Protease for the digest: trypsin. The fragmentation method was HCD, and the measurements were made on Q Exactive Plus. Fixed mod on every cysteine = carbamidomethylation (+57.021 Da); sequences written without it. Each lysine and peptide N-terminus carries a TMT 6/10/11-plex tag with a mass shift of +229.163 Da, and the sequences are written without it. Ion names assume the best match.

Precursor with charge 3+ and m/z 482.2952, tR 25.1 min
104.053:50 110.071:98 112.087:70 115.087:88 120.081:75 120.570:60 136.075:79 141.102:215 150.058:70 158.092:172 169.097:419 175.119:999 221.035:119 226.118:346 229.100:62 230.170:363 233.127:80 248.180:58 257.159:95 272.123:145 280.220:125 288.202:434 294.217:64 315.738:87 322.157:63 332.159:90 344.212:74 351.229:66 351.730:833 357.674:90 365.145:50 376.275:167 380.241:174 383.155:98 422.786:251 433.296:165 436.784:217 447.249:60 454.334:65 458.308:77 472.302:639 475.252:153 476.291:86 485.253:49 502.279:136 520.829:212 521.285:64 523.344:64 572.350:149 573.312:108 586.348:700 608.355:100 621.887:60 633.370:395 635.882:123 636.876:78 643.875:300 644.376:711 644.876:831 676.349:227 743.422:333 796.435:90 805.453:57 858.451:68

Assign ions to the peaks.
ion	m/z
y1	175.12
b2^2+	351.73
b7^2+	586.35
b5^2+	472.30
intact tag	230.17
y7	743.42
b4^2+	436.78
b6^2+	520.83
b3^2+	380.24
y1-NH3	158.09
y4	502.28
b8^2+	635.88
y5	573.31
y2-NH3	257.16
p-H2O^3+	476.29
immonium R-NH3	112.09
y8	858.45
b1^2+	294.22
immonium M	104.05
y4-NH3	485.25

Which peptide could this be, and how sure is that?
KN[Deamidated]GIAPMVR
Assignment confidence: almost certain, 99%

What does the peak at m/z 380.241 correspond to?
Assignment for m/z 380.241: b3^2+, i.e. the first 3 residues (KNG), charge 2+.

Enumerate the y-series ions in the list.
y1, y4, y5, y7 and y8.